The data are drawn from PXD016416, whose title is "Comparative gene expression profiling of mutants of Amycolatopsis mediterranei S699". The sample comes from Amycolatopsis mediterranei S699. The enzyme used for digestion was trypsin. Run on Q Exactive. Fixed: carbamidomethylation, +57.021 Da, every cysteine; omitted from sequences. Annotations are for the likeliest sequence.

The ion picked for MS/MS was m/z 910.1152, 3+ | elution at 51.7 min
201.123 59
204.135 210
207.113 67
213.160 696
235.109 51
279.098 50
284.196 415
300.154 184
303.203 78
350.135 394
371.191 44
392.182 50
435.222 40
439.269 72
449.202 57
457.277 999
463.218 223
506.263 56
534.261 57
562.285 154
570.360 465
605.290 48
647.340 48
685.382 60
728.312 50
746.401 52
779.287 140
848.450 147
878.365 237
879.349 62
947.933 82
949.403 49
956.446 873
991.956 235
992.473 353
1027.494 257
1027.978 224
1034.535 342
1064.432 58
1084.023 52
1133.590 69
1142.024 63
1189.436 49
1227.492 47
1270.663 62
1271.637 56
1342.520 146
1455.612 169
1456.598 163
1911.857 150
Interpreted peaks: 204.135 is y2 +GK, 303.203 is y3 +V, 457.277 is y5 +PG, 570.360 is y6 +L, 685.382 is y7 +D, 848.450 is y8 +Y, 1034.535 is y9 +W, 1133.590 is y10 +V, 1270.663 is y11 +H, 1911.857 is y17, 956.446 is y17^2+, 991.956 is y18^2+ +A, 1027.494 is y19^2+ +A, 1084.023 is y20^2+ +I, 213.160 is b2 +LV, 284.196 is b3 +A, 562.285 is b5 +YD, 746.401 is b7 +IA, 947.933 is y17-NH3^2+, 207.113 is internal AY-CO, 235.109 is internal AY, 279.098 is internal YD, 300.154 is internal DIA, 350.135 is internal AYD, 371.191 is internal DIAA, 392.182 is internal YDI, 449.202 is internal VAYD, 463.218 is internal AYDI
Putative IDs: {"LVAYDIAAPGDENEHVWYDLPGVGK": "confident"}
PTMs: none; Chemical formula: C125H182N30O39; Bonds covered: 15 of 24; Taxon: Amycolatopsis mediterranei; Observed mass: 2727.324 Da